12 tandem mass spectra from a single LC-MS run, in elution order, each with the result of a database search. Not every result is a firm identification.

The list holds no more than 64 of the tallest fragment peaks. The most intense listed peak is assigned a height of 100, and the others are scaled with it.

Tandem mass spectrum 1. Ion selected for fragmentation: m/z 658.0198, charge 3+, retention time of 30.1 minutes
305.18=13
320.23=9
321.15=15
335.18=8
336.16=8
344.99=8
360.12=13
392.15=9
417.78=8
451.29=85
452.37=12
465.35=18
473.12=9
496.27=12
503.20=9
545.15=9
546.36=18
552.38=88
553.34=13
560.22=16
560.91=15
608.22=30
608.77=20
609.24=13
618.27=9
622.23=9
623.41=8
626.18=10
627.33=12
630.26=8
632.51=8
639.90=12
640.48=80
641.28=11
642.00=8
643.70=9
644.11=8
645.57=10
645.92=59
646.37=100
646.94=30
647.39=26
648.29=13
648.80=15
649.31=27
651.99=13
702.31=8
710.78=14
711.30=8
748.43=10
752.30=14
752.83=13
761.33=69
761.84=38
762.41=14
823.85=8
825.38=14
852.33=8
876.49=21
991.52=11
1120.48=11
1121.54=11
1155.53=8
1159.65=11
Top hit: (tmtpro)-GALTTQDEN(deam)GQTK(tmtpro) (high, 95%)
Error: -1.5 ppm | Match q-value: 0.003 | Protein: A-kinase anchor protein 8-like (AKAP8L, Q9ULX6)
Ion assignments:
* 451.29 = y1
* 452.37 = y1+i
* 496.27 = b7(2+)
* 546.36 = b3
* 552.38 = y2
* 553.34 = y2+i
* 560.91 = b8(2+)
* 618.27 = b9(2+)
* 710.78 = b11(2+)
* 748.43 = b5
* 761.33 = b12(2+)
* 852.33 = y5
* 876.49 = b6
* 991.52 = b7
* 1120.48 = b8

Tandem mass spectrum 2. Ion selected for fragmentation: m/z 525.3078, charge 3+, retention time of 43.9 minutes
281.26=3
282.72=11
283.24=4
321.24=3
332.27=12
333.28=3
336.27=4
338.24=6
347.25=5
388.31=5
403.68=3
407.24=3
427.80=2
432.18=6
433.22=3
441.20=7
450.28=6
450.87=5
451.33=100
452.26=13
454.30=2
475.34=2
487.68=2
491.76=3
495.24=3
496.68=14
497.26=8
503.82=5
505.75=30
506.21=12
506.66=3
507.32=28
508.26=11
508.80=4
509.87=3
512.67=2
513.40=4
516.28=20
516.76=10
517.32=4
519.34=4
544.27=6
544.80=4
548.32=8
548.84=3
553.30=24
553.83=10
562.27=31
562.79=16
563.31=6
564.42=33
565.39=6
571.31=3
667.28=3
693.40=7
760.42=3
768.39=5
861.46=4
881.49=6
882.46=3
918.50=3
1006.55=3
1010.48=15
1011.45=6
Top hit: LSHETVTIELK(tmtpro) (moderate, 65%) or (tmtpro)-EYGNLELK(tmtpro) (very low, 35%)
The fragments do not clearly separate these candidates.
Ion assignments (best match):
* 282.72 = y2(2+)
* 338.24 = b3
* 441.20 = b8(2+)
* 451.33 = y1
* 452.26 = y1+i
* 454.30 = y5(2+)
* 496.68 = b9-H2O(2+)
* 503.82 = y6(2+)
* 505.75 = b9(2+)
* 553.30 = b10-H2O(2+)
* 562.27 = b10(2+)
* 564.42 = y2
* 565.39 = y2+i
* 667.28 = b6
* 693.40 = y3
* 768.39 = b7
* 881.49 = b8
* 882.46 = b8+i
* 1010.48 = b9
* 1011.45 = b9+i

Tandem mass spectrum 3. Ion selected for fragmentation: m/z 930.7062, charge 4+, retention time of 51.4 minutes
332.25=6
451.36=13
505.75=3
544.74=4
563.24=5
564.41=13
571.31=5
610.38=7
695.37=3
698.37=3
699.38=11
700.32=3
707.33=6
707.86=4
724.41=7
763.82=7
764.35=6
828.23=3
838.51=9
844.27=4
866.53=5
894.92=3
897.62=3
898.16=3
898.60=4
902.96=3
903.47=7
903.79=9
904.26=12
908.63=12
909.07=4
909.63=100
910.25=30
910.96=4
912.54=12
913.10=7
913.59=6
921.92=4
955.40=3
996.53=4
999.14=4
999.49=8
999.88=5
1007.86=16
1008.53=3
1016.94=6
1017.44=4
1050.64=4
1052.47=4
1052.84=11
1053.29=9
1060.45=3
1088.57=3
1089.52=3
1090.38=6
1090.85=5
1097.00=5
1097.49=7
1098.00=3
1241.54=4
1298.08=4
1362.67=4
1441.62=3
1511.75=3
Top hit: (tmtpro)-EHQPDVDSSN(deam)IC(cam)TVQTHVENQSANC(cam)LK(tmtpro) (low, 55%) or (tmtpro)-EHQPDVDSSNIC(cam)TVQTHVENQSANC(cam)LK(tmtpro) at M+1 (very low, 25%) or anything else (very low, 20%)
A deamidated peptide is hard to tell from a heavier isotope of the unmodified one.
Ion assignments (best match):
* 451.36 = y1
* 505.75 = b6(2+)
* 564.41 = y2
* 571.31 = b2
* 699.38 = b3
* 700.32 = b3+i
* 707.86 = b10(2+)
* 724.41 = y3
* 764.35 = b11(2+)
* 838.51 = y4
* 894.92 = b13(2+)
* 904.26 = y21(3+)
* 909.63 = y5
* 996.53 = y6
* 1052.84 = b25(3+)
* 1097.00 = y16(2+)
* 1241.54 = b19(2+)
* 1362.67 = b21(2+)
* 1441.62 = b23(2+)

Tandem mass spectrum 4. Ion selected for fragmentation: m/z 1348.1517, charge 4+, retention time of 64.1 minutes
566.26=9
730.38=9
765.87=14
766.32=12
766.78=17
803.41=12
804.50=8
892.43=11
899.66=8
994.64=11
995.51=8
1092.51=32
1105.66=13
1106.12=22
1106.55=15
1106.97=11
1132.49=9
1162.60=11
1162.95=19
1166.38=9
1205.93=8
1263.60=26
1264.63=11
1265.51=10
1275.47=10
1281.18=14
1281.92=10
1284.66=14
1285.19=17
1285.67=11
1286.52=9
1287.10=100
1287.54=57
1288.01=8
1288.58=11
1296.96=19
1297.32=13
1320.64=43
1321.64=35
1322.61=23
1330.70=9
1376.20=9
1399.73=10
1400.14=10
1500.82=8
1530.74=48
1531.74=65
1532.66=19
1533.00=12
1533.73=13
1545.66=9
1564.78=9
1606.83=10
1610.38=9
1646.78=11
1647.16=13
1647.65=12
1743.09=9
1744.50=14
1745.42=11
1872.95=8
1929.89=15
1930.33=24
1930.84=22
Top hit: (tmtpro)-QEK(tmtpro)PVN(deam)GEDK(tmtpro)GDSGVDTQNSEGNADEEDPLGPNC(cam)YYDK(tmtpro) at M+1 (low, 55%) or (tmtpro)-QEK(tmtpro)PVNGEDK(tmtpro)GDSGVDTQNSEGNADEEDPLGPNC(cam)YYDK(tmtpro) at M+2 (very low, 25%) or anything else (very low, 20%)
A deamidated peptide is hard to tell from a heavier isotope of the unmodified one.
Ion assignments (best match):
* 566.26 = y2
* 765.87 = y10(2+)
* 892.43 = y4
* 994.64 = b3
* 995.51 = b3+i
* 1106.12 = b12(2+)
* 1166.38 = y6
* 1205.93 = b26(3+)
* 1263.60 = y7
* 1264.63 = y7+i
* 1285.19 = b16(2+)
* 1287.10 = b28(3+) or y20-H2O(2+)
* 1320.64 = y8
* 1321.64 = y8+i
* 1376.20 = b31(3+)
* 1399.73 = b18(2+)
* 1530.74 = y10
* 1564.78 = b21(2+)
* 1606.83 = b9
* 1647.65 = y27(2+)
* 1930.33 = b28(2+)

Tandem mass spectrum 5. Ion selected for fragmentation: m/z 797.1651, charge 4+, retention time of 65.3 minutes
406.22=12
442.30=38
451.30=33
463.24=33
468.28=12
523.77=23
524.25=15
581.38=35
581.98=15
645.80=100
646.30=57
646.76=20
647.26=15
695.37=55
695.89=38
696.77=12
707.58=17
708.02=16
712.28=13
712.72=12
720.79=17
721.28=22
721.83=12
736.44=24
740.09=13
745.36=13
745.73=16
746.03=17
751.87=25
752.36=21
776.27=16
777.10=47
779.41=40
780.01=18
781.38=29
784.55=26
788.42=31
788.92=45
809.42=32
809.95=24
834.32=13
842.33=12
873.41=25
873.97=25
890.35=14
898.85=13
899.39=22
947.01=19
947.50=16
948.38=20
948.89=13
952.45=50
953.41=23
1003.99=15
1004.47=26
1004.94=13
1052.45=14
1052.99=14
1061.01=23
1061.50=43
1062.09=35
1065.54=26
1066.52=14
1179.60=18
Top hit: (tmtpro)-TSQN(deam)SELNNM(ox)QDLVEDYK(tmtpro)K(tmtpro) (low, 60%) or (tmtpro)-TSQ(deam)NSELNNM(ox)QDLVEDYK(tmtpro)K(tmtpro) (very low, 35%)
Localization is not certain.
Protein: Keratin, type II cytoskeletal 2 epidermal (KRT2, P35908)
Ion assignments (best match):
* 406.22 = b1
* 442.30 = y2(2+)
* 451.30 = y1
* 581.38 = y4(2+)
* 695.37 = y6(2+)
* 720.79 = b10(2+)
* 736.44 = b4
* 788.42 = y14(3+)
* 842.33 = b12(2+)
* 873.41 = y9(2+)
* 898.85 = b13(2+) or y17(3+)
* 947.01 = y10(2+)
* 948.38 = b14(2+)
* 952.45 = b6
* 953.41 = b6+i
* 1003.99 = y11(2+) or b15-H2O(2+)
* 1061.01 = y12(2+)
* 1065.54 = b7
* 1066.52 = b7+i
* 1179.60 = b8

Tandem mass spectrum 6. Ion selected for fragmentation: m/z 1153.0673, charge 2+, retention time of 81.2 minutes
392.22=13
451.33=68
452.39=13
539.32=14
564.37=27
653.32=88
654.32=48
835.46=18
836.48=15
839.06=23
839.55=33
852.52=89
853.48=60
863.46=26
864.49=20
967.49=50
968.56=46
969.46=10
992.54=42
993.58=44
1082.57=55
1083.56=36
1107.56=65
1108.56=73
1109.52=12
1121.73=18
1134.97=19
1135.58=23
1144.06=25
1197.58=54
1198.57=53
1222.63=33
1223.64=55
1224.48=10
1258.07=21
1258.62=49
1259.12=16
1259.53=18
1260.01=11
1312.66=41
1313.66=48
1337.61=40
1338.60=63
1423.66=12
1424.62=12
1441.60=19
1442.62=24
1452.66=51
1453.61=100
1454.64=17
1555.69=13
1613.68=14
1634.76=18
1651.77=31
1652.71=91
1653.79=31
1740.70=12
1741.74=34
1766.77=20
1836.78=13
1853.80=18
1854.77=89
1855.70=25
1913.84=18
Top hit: (tmtpro)-SFNPLEDDDDC(cam)QIK(tmtpro) at M+1 (high, 95%)
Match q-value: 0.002 | Protein: Inositol 1,4,5-triphosphate receptor associated 2 (IRAG2, Q12912)
Ion assignments:
* 392.22 = b1
* 451.33 = y1
* 452.39 = y1+i
* 539.32 = b2
* 564.37 = y2
* 653.32 = b3
* 654.32 = b3+i
* 835.46 = a5 or y4-NH3
* 852.52 = y4
* 853.48 = y4+i
* 863.46 = b5
* 967.49 = y5
* 992.54 = b6
* 1082.57 = y6
* 1083.56 = y6+i
* 1107.56 = b7
* 1197.58 = y7
* 1222.63 = b8
* 1312.66 = y8
* 1337.61 = b9
* 1423.66 = y9-H2O
* 1424.62 = y9-H2O+i
* 1441.60 = y9
* 1452.66 = b10
* 1634.76 = y11-NH3
* 1651.77 = y11
* 1740.70 = b12
* 1836.78 = b13-NH3
* 1853.80 = b13

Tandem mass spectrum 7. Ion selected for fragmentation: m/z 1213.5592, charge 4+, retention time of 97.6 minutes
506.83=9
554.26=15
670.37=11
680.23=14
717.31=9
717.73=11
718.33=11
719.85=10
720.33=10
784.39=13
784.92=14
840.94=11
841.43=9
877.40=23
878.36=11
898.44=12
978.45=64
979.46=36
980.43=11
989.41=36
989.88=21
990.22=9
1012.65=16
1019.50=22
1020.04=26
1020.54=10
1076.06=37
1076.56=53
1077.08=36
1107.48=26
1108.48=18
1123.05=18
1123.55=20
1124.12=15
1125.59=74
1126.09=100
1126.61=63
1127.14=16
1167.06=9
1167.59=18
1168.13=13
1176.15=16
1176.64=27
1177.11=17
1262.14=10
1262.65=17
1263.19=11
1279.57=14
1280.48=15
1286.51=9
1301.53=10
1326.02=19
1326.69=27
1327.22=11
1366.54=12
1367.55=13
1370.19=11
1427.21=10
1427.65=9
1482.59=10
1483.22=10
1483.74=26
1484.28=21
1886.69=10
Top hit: (tmtpro)-K(tmtpro)C(cam)DPTEVELDNQIVTATQSNIC(cam)DEDSATETC(cam)YTYDR at M+1 (low, 40%) or (tmtpro)-K(tmtpro)C(cam)DPTEVELDNQIVTATQ(deam)SNIC(cam)DEDSATETC(cam)YTYDR (very low, 20%) or (tmtpro)-K(tmtpro)C(cam)DPTEVELDNQIVTATQSN(deam)IC(cam)DEDSATETC(cam)YTYDR (very low, 5%) or (tmtpro)-K(tmtpro)C(cam)DPTEVELDN(deam)QIVTATQSNIC(cam)DEDSATETC(cam)YTYDR (very low, 5%) or anything else (very low, 30%)
Ion assignments (best match):
* 506.83 = b3(2+)
* 554.26 = y4
* 670.37 = b6(2+)
* 717.31 = y5
* 719.85 = b7(2+)
* 784.39 = b8(2+)
* 840.94 = b9(2+)
* 877.40 = y6
* 878.36 = y6+i
* 898.44 = b10(2+)
* 978.45 = y7
* 979.46 = y7+i
* 1012.65 = b3
* 1019.50 = b12(2+)
* 1076.56 = b13(2+)
* 1107.48 = y8
* 1108.48 = y8+i
* 1126.09 = b14(2+)
* 1176.15 = b15(2+)
* 1262.14 = b17(2+)
* 1279.57 = y10
* 1326.69 = b18(2+)
* 1366.54 = y11
* 1370.19 = b19(2+)
* 1427.21 = b20(2+)
* 1483.74 = b21(2+)

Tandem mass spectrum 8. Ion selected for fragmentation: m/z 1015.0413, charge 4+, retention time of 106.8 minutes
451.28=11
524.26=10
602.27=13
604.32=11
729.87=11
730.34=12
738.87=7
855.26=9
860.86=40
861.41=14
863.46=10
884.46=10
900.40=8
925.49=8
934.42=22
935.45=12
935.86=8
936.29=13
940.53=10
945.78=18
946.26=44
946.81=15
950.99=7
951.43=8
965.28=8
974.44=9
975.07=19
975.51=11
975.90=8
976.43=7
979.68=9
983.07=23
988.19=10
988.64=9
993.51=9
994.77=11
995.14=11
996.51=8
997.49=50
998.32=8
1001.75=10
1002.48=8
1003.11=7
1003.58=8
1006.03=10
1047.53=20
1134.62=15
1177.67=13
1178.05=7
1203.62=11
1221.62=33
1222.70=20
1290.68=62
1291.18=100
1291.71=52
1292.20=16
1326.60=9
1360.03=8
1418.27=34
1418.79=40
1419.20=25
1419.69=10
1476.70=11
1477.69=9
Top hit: (tmtpro)-EGLSGDALSSPSAPEPVVGTPDDK(tmtpro)LDADYIK(tmtpro) at M+1 (high, 90%)
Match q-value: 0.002 | Protein: SEC14-like protein 1 (SEC14L1, Q92503)
Ion assignments:
* 451.28 = y1
* 604.32 = b3
* 730.34 = b5-H2O
* 738.87 = b13(2+)
* 860.86 = y18(3+)
* 863.46 = b6
* 900.40 = b16(2+)
* 934.42 = b7
* 935.45 = b7+i
* 946.26 = y21(3+)
* 951.43 = y11(2+)
* 975.07 = y22(3+)
* 1001.75 = y12(2+)
* 1047.53 = b8
* 1134.62 = b9
* 1177.67 = y16(2+)
* 1203.62 = b10-H2O
* 1221.62 = b10
* 1222.70 = b10+i
* 1291.18 = y18(2+)
* 1326.60 = y19(2+)
* 1418.27 = y21(2+)
* 1476.70 = b13
* 1477.69 = b13+i

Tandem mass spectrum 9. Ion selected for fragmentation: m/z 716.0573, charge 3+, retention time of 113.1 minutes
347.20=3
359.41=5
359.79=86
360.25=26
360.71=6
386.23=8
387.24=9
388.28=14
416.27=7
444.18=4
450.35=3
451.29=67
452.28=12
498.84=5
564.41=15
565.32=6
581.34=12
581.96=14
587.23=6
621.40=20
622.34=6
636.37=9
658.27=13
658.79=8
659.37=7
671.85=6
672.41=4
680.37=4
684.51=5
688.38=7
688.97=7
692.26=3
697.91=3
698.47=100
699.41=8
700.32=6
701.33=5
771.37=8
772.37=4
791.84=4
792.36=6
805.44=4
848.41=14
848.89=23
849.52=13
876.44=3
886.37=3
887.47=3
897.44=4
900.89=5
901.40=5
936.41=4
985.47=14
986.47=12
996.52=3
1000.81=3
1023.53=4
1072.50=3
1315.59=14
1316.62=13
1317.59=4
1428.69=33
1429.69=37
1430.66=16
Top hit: SEGALELADVSNELPGLK(tmtpro) (very high, 99%)
Error: +0.5 ppm | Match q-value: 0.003 | Protein: RNA cytosine C(5)-methyltransferase NSUN2 (NSUN2, Q08J23)
Ion assignments:
* 359.79 = y4(2+)
* 386.23 = b8(2+)
* 416.27 = y5(2+)
* 451.29 = y1
* 452.28 = y1+i
* 564.41 = y2
* 565.32 = y2+i
* 581.34 = y8(2+)
* 587.23 = b6
* 621.40 = y3
* 622.34 = y3+i
* 658.27 = b13(2+)
* 688.38 = y10(2+)
* 771.37 = b8
* 772.37 = b8+i
* 791.84 = b16(2+)
* 848.89 = b17(2+)
* 886.37 = b9
* 985.47 = b10
* 1072.50 = b11
* 1315.59 = b13
* 1316.62 = b13+i
* 1428.69 = b14

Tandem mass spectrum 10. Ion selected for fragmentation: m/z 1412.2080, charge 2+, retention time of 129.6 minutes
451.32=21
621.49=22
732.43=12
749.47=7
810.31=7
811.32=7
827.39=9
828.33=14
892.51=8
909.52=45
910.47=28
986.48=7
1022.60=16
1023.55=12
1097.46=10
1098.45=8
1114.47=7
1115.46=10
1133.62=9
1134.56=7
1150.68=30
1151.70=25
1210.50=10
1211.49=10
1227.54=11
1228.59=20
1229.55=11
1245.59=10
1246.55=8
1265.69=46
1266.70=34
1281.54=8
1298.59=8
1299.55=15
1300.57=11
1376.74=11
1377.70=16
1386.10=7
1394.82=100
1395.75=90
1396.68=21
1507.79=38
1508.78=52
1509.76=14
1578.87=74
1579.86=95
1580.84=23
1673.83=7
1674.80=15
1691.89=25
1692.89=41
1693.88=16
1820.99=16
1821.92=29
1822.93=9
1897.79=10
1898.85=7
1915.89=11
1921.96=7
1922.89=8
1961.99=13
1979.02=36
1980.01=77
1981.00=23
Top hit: WNTDNTLGTEIAIEDQIC(cam)QGLK(tmtpro) (very high, 99%)
Error: -2.4 ppm | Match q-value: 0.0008 | Protein: Non-selective voltage-gated ion channel VDAC2 (VDAC2, P45880)
Ion assignments:
* 451.32 = y1
* 621.49 = y3
* 732.43 = y4-NH3 or b6
* 749.47 = y4
* 827.39 = b7-H2O
* 828.33 = b7-NH3
* 892.51 = y5-NH3
* 909.52 = y5
* 910.47 = y5+i
* 986.48 = b9-NH3
* 1022.60 = y6
* 1023.55 = y6+i
* 1114.47 = b10-H2O
* 1115.46 = b10-NH3
* 1133.62 = y7-NH3
* 1134.56 = y7-NH3+i
* 1150.68 = y7
* 1151.70 = y7+i
* 1227.54 = b11-H2O
* 1228.59 = b11-NH3
* 1229.55 = b11-NH3+i
* 1245.59 = b11
* 1246.55 = b11+i
* 1265.69 = y8
* 1266.70 = y8+i
* 1298.59 = b12-H2O
* 1299.55 = b12-NH3
* 1300.57 = b12-NH3+i
* 1376.74 = y9-H2O
* 1377.70 = y9-NH3
* 1394.82 = y9
* 1395.75 = y9+i
* 1507.79 = y10
* 1578.87 = y11
* 1673.83 = b15
* 1691.89 = y12
* 1820.99 = y13
* 1921.96 = y14
* 1922.89 = y14+i
* 1961.99 = y15-NH3
* 1979.02 = y15

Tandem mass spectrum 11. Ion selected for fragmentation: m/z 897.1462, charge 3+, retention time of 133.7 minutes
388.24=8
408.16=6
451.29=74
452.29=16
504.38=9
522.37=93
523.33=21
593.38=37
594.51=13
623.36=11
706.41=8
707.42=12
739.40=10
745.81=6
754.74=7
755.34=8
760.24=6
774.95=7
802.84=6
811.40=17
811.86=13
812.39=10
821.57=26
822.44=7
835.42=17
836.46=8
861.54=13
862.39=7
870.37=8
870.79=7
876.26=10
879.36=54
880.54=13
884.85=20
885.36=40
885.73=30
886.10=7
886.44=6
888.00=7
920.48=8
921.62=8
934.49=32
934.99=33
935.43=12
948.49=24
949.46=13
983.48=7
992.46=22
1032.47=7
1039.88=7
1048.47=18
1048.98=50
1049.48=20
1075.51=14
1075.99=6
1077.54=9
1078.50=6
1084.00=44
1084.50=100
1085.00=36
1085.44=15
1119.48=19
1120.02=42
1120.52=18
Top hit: (tmtpro)-SDSQIIENDSDLFVDLAAK(tmtpro) at M+1 (moderate, 75%) or (tmtpro)-SDSQIIEN(deam)DSDLFVDLAAK(tmtpro) (very low, 20%)
A deamidated peptide is hard to tell from a heavier isotope of the unmodified one.
Protein: U11/U12 small nuclear ribonucleoprotein 48 kDa protein (SNRNP48, Q6IEG0)
Ion assignments (best match):
* 451.29 = y1
* 452.29 = y1+i
* 522.37 = y2
* 523.33 = y2+i
* 593.38 = y3
* 594.51 = y3+i
* 706.41 = y4
* 745.81 = b11-H2O(2+)
* 754.74 = b11(2+)
* 811.40 = b12(2+)
* 821.57 = y5
* 822.44 = y5+i
* 835.42 = b5
* 836.46 = b5+i
* 870.79 = y13(2+)
* 885.36 = b13(2+)
* 920.48 = y6 or a6
* 934.49 = b14(2+)
* 948.49 = b6
* 949.46 = b6+i
* 992.46 = b15(2+)
* 1048.98 = b16(2+)
* 1077.54 = b7
* 1078.50 = b7+i
* 1084.50 = b17(2+)
* 1120.02 = b18(2+)

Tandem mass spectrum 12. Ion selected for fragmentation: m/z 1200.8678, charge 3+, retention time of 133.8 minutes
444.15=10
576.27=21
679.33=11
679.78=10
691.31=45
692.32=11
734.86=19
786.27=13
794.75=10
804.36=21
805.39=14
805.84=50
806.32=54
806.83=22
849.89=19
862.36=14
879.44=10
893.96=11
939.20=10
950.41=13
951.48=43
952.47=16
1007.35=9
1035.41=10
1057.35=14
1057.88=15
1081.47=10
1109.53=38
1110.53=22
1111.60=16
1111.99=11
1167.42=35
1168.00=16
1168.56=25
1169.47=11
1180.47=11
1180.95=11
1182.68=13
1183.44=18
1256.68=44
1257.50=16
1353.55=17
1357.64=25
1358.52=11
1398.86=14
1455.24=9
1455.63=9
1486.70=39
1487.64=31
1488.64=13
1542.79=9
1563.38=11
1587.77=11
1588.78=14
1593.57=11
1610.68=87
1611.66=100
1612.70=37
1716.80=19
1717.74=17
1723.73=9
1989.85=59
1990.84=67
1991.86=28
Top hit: (tmtpro)-LVSDC(cam)TEFTETEC(cam)LPC(cam)GESEFLDTWNR at M+1 (very high, 99%)
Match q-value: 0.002 | Protein: Tumor necrosis factor receptor superfamily member 5 (CD40, P25942)
Ion assignments:
* 576.27 = y4
* 679.33 = b9(2+)
* 691.31 = y5
* 692.32 = y5+i
* 804.36 = y6
* 805.39 = y6+i
* 806.32 = y13(2+)
* 862.36 = y14(2+)
* 879.44 = b5
* 939.20 = b13(2+)
* 951.48 = y7
* 952.47 = y7+i
* 1007.35 = y16(2+)
* 1057.88 = y17(2+)
* 1109.53 = b7
* 1110.53 = b7+i
* 1167.42 = y9
* 1256.68 = b8
* 1257.50 = b8+i
* 1353.55 = y11
* 1357.64 = b9
* 1358.52 = b9+i
* 1398.86 = b21(2+)
* 1455.24 = b22(2+)
* 1486.70 = b10
* 1487.64 = b10+i
* 1563.38 = b24(2+)
* 1587.77 = b11
* 1588.78 = b11+i
* 1610.68 = y13
* 1611.66 = y13+i
* 1716.80 = b12
* 1717.74 = b12+i
* 1723.73 = y14
* 1989.85 = b14
* 1990.84 = b14+i

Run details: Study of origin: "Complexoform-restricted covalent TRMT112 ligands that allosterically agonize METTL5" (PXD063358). Origin (species): Homo sapiens. Chemical proteomic (activity-based protein profiling) study of bicyclopyrrolidine acrylamide stereoprobes to find proteins they engage stereoselectively in human cancer cells, leading to a TRMT112 ligand that acts only in the METTL5 complex. These runs are fractions of one TMT multiplex from protein-directed ABPP in Ramos cells pretreated with non-alkyne competitors or DMSO and then with stereomatched alkyne probes. Conditions of this sample: strain: Ramos; material: cells; extract: streptavidin enrichment of probe-labelled proteins (protein-directed ABPP); method: TMT multiplex, MS3, Orbitrap; multiplexed conditions: DMSO or competitors FWG-1A, FWG-1B, FWG-2A, FWG-2B (50 µM, 3 h) followed by alkyne probes FWG-3A, FWG-3B, FWG-4A, FWG-4B (10 µM, 1 h); fraction: 05. Proteolysis was carried out with trypsin. Precursor fragmentation: CID. MS2 resolution: low (0.5 m/z tolerance).